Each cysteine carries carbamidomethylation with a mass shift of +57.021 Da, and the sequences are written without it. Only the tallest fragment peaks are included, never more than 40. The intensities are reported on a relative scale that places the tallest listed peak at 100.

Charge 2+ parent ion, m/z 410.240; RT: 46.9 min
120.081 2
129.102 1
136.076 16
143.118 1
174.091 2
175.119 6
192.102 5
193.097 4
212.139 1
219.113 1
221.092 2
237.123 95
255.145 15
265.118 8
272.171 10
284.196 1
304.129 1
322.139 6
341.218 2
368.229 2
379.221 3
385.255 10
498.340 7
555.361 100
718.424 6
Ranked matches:
#1 TYGIIPR, 0.99
Elemental formula: C38H62N10O10
Calculated mass: 818.4650 Da
Bonds covered: 6 of 6
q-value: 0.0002
Protein match: Vacuolar sorting protein VPS33/slp1 (Sec1 family) (A0A0F7SHA6)
Assignments: 136.076 -> immonium Y, 175.119 -> y1, 193.097 -> int YG-CO, 221.092 -> int YG, 237.123 -> a2, 255.145 -> y2-NH3, 265.118 -> b2, 272.171 -> y2, 284.196 -> int GII, 304.129 -> b3-H2O, 322.139 -> b3, 368.229 -> y3-NH3, 385.255 -> y3, 498.340 -> y4, 555.361 -> y5, 718.424 -> y6

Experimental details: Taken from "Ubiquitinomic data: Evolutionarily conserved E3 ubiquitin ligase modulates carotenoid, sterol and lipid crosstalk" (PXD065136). Sample species: Phaffia rhodozyma. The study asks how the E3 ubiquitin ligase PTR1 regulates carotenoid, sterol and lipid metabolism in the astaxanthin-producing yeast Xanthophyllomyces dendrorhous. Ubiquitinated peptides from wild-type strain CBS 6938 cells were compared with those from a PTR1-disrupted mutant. Recorded for this sample: strain: CBS 6938; genotype: wild type; material: cells; time: 12 h culture; extract: K-ε-GG ubiquitin remnant peptide enrichment. Digested with trypsin. Instrument used: Q Exactive HF-X. Fragmentation used: HCD.